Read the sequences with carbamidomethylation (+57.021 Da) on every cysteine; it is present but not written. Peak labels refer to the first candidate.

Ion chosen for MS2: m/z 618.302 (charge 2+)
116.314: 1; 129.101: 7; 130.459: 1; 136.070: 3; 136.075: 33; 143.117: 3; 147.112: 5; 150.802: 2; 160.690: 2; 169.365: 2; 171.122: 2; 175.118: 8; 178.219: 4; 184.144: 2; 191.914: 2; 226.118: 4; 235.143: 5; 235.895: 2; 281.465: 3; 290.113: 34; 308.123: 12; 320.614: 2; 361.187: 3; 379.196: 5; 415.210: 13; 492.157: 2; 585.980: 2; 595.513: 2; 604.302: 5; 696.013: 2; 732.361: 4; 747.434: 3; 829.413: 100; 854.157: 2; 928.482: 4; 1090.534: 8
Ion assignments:
imm. Y 136.075
y1 175.118
internal PQ 226.118
b3-H2O 290.113
b3 308.123
y7++ 415.210
y5 604.302
y6 732.361
y7 829.413
y8 928.482
Assignment: GSYVPQNSIDR, probability 0.99
Share of listed intensity explained: 74%; Bond coverage: 5 of 10; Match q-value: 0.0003; Source protein: Transcriptional regulator, LacI family (Fjoh_1259, A5FKI5); Residues: 188-198; Precursor neutral mass: 1234.589 Da; Order not fixed by the main ion series: G1-Y3, N7-D10

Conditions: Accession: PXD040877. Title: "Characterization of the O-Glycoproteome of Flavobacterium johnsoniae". The sample was sourced from Flavobacterium johnsoniae UW101. Experimental condition: strain: UW101; extract: SDS-PAGE gel bands, trypsin digest. Protein digestion was performed with trypsin. Which instrument? Orbitrap Fusion Lumos.